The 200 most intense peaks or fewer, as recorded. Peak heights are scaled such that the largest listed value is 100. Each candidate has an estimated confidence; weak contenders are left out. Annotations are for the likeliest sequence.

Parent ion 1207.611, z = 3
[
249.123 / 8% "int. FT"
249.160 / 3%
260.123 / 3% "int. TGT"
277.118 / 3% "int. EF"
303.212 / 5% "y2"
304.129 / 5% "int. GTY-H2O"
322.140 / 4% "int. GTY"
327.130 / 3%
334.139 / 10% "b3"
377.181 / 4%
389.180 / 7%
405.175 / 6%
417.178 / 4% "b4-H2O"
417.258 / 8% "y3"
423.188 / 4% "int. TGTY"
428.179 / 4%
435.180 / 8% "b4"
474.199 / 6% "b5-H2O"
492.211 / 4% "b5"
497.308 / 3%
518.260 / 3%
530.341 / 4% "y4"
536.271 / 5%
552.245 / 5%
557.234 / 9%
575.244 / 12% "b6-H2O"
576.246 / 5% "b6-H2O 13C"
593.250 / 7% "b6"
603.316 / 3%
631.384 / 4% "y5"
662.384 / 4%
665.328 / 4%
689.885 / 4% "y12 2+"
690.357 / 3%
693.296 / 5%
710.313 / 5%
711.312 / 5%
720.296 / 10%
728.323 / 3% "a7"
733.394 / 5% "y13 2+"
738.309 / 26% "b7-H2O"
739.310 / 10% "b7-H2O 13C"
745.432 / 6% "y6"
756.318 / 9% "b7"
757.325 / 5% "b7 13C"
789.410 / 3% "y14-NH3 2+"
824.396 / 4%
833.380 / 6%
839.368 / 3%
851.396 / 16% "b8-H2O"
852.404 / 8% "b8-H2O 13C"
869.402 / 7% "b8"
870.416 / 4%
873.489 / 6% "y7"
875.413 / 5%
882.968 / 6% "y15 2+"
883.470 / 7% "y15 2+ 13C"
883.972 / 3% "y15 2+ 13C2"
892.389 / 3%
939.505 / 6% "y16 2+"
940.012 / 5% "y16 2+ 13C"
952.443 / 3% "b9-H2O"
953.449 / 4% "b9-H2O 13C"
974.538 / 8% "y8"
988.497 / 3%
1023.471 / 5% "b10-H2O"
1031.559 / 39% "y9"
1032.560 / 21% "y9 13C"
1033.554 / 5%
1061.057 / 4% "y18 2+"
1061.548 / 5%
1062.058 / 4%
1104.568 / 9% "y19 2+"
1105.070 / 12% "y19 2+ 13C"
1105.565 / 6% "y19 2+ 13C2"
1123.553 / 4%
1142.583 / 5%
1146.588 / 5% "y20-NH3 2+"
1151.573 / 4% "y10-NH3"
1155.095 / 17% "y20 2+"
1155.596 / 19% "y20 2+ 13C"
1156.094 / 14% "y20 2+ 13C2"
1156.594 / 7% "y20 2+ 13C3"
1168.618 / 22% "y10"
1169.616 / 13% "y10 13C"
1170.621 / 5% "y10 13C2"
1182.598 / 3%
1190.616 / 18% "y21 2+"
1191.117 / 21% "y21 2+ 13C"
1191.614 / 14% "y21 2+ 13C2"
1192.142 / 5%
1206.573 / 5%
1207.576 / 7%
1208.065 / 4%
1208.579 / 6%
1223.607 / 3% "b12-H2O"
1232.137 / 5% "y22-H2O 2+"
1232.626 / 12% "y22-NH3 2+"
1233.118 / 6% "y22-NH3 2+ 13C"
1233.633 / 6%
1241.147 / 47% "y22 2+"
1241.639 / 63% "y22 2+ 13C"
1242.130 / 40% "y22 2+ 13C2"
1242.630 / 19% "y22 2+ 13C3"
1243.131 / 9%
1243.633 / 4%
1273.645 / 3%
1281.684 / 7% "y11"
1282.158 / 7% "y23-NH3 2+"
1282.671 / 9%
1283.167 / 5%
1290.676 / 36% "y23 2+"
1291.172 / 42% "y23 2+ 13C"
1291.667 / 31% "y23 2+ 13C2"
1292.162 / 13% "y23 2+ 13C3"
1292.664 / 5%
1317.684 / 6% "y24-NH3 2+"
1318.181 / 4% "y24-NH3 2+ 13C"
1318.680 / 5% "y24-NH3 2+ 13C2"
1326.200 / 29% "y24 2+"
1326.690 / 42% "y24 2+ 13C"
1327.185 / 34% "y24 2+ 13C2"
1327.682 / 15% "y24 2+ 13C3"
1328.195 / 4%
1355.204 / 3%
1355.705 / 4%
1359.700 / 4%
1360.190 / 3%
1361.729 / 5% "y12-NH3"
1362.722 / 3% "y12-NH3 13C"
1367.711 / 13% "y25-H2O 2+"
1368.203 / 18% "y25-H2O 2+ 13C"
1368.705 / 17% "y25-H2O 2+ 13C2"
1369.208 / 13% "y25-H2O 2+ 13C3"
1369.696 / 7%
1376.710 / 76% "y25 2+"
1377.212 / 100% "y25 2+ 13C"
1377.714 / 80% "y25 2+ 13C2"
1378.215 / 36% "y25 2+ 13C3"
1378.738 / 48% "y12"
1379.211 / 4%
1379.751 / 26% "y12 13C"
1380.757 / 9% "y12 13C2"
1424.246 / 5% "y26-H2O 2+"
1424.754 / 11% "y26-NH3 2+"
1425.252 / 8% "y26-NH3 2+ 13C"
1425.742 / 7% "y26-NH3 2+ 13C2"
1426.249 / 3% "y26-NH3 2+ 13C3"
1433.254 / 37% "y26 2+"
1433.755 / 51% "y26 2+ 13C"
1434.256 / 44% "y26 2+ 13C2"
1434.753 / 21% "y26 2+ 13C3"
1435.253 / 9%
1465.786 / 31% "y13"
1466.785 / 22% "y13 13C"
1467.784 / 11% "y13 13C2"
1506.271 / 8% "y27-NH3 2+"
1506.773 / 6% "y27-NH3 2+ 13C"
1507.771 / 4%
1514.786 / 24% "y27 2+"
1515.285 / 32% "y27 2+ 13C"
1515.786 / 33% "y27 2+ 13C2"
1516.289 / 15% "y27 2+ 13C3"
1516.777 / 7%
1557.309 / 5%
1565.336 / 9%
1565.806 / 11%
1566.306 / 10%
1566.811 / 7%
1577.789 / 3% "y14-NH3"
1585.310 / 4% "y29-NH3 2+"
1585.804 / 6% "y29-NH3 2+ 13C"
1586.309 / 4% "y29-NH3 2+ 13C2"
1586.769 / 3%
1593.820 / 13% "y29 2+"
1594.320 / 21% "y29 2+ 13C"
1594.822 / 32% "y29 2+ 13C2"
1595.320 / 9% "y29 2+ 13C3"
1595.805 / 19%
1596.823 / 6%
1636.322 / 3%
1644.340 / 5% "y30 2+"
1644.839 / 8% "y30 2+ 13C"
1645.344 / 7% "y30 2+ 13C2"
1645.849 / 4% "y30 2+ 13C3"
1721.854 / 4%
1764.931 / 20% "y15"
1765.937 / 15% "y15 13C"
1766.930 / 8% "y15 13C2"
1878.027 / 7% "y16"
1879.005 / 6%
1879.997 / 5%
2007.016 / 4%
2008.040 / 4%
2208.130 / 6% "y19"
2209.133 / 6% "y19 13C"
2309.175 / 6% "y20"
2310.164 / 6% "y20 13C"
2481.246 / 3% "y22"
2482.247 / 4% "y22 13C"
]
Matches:
* GEFTGTYITAVTATSNEIK[+42.0106]ESPLHGTQNTINKR - 0.90
Chemical formula: C156H250N44O55
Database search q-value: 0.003
Protein's organism: Gallus gallus
Observed mass: 3619.811 Da
Order not fixed by the main ion series: G1-F3, N16-E17, K19-E20, K32-R33

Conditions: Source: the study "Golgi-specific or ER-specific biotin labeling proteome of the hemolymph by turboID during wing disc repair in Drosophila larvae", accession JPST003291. Species: Drosophila melanogaster. Conditions of this sample: material: larval hemolymph; genotype: fat body Mgat2-V5-TurboID (Golgi-targeted); treatment: wing disc ablation. Proteolysis: trypsin. Instrument: Q Exactive; fragmentation: HCD.